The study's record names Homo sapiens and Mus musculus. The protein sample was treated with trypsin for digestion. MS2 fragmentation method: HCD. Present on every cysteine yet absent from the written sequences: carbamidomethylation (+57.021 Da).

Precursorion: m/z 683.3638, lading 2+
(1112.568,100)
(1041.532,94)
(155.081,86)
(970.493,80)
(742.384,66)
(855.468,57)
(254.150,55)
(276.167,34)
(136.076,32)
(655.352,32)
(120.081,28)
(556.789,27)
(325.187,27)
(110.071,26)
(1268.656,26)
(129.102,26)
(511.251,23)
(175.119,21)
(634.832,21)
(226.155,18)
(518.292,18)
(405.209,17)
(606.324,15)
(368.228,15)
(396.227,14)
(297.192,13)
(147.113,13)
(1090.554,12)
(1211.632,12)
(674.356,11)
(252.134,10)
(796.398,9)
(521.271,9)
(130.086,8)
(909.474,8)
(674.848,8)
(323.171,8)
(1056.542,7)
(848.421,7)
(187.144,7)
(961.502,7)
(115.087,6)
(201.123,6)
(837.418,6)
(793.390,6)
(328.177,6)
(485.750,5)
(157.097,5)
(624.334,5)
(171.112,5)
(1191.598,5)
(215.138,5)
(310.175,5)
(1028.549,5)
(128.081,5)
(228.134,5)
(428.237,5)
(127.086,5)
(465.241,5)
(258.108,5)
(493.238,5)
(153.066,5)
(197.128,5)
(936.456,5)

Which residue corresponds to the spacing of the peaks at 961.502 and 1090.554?
The spacing of 129.052 matches glutamate (E), whose residue mass is 129.043.

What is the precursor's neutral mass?
Subtract 1.00728 from the m/z and multiply the result by 2: 1364.713 Da.

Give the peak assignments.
{"175.119": "y1", "276.167": "y2", "405.209": "y3", "518.292": "y4", "655.352": "y5", "742.384": "y6", "855.468": "y7", "428.237": "y7++", "970.493": "y8", "485.750": "y8++", "1041.532": "y9", "521.271": "y9++", "1112.568": "y10", "556.789": "y10++", "1211.632": "y11", "606.324": "y11++", "1268.656": "y12", "634.832": "y12++", "155.081": "b2", "254.150": "b3", "325.187": "b4", "396.227": "b5", "511.251": "b6", "624.334": "b7", "848.421": "b9", "961.502": "b10", "1090.554": "b11", "1191.598": "b12", "493.238": "b6-H2O", "127.086": "a2", "226.155": "a3", "297.192": "a4", "368.228": "a5", "674.356": "prec-H2O++", "674.848": "prec-NH3++", "129.102": "int. GV-CO", "157.097": "int. GV", "171.112": "int. VA", "201.123": "int. LS", "228.134": "int. GVA", "258.108": "int. AAD", "110.071": "imm. H"}

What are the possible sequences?
PGVAADLSHIETR, 0.90

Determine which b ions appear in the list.
b2, b3, b4, b5, b6, b7, b9, b10, b11 and b12.